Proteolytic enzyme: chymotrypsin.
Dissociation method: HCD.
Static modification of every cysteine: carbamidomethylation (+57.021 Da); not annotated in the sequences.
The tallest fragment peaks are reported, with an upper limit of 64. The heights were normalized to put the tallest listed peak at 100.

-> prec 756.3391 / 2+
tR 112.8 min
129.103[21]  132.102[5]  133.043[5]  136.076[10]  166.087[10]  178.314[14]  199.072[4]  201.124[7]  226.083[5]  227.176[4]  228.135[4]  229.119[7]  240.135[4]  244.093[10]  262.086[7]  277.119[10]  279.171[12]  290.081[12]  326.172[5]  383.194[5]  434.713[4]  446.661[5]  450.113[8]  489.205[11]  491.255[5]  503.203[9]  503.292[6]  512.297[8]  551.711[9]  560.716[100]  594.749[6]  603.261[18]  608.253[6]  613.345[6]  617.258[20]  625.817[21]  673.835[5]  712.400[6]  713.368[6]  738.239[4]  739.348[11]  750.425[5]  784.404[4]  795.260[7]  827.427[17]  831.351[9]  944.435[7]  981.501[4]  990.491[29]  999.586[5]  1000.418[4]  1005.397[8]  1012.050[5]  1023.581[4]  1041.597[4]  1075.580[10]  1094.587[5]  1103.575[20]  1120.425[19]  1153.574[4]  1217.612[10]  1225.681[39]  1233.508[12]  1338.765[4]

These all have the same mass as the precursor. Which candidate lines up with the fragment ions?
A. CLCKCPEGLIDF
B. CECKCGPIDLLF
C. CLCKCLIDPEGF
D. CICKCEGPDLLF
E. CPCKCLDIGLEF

Select B (CECKCGPIDLLF).

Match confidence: 99%
Explained peaks: {"133.043": "a1", "166.087": "y1", "262.086": "a2", "279.171": "y2", "290.081": "b2", "326.172": "int. PID", "383.194": "int. GPID", "446.661": "b7^2+", "450.113": "b3", "503.203": "b8^2+", "551.711": "b9-H2O^2+", "560.716": "b9^2+", "608.253": "b10-H2O^2+", "617.258": "b10^2+", "738.239": "b5", "795.260": "b6", "1005.397": "b8", "1120.425": "b9", "1233.508": "b10"}